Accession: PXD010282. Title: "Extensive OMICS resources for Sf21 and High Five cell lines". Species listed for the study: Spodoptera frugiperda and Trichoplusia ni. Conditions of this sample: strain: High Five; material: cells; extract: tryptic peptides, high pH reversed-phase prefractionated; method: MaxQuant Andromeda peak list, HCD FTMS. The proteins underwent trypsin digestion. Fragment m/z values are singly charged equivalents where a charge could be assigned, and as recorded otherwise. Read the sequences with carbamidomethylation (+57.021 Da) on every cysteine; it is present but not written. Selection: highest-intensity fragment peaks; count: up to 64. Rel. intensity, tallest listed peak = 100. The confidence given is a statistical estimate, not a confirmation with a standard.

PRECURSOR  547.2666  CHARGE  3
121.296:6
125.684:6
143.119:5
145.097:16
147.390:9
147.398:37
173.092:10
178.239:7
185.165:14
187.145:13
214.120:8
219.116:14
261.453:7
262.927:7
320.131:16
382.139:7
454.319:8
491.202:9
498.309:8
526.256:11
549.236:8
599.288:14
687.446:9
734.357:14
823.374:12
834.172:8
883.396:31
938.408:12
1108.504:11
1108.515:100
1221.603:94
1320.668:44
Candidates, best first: {"TAM(+15.99)VIGIDSHHDATR": 0.99}
Chemical formula: C67H110N22O24S | Calculated monoisotopic mass: 1638.7784 Da | Matched intensity: 60% | Cleavages seen: 8 of 14 | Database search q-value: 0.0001 | Protein match: Piwi-like protein Ago3 (LOC113491833, A0A7E5V964) | Residues: 694-708 | Taxon: Trichoplusia ni | Order not shown by the fragments: T1-A2, S9-H10, H11-R15
Identified fragments:
m/z 145.097: a2
m/z 173.092: b2
m/z 320.131: b3
m/z 526.256: y9++
m/z 599.288: y5
m/z 734.357: y13++
m/z 823.374: y7
m/z 938.408: y8
m/z 1108.515: y10
m/z 1221.603: y11
m/z 1320.668: y12